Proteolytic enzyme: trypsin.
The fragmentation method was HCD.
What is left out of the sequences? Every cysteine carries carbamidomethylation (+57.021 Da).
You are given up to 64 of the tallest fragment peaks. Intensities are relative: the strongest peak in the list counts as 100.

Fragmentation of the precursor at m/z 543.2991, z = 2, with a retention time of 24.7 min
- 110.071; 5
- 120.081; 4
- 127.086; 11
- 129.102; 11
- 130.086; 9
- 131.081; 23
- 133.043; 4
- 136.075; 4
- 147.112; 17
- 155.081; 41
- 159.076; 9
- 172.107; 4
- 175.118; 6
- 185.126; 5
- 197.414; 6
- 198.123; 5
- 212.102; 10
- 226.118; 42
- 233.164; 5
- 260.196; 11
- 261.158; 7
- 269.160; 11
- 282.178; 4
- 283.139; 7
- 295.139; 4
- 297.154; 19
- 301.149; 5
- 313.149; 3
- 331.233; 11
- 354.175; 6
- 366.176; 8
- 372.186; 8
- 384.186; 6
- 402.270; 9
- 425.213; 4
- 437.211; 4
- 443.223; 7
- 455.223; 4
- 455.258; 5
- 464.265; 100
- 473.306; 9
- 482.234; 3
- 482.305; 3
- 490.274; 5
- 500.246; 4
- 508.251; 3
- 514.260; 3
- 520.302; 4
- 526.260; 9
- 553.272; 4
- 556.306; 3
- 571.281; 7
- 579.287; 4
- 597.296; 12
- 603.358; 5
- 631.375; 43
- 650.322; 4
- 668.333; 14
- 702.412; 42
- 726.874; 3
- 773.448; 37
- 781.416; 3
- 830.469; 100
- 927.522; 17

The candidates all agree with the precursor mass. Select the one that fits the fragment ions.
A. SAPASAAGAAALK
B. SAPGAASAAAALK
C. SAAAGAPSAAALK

Candidate B: SAPGAASAAAALK. The matched b and y ions number 9 for A, 15 for B and 10 for C.

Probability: 99%
Assigned peaks: y(1)+ at 147.11, y(2)+ at 260.20, y(3)+ at 331.23, y(4)+ at 402.27, y(5)+ at 473.31, y(7)+ at 631.38, y(8)+ at 702.41, y(9)+ at 773.45, y(10)+ at 830.47, y(11)+ at 927.52, y(11)++ at 464.27, b(2)+ at 159.08, b(4)+ at 313.15, b(5)+ at 384.19, b(6)+ at 455.22, y(1)-H2O+ at 129.10, y(1)-NH3+ at 130.09, y(11)-H2O++ at 455.26, b(4)-H2O+ at 295.14, b(5)-H2O+ at 366.18, b(6)-H2O+ at 437.21, a(2)+ at 131.08, internal PG-CO at 127.09, internal PG at 155.08, internal AL at 185.13, internal APG at 226.12, internal APGA at 297.15, internal AASA at 301.15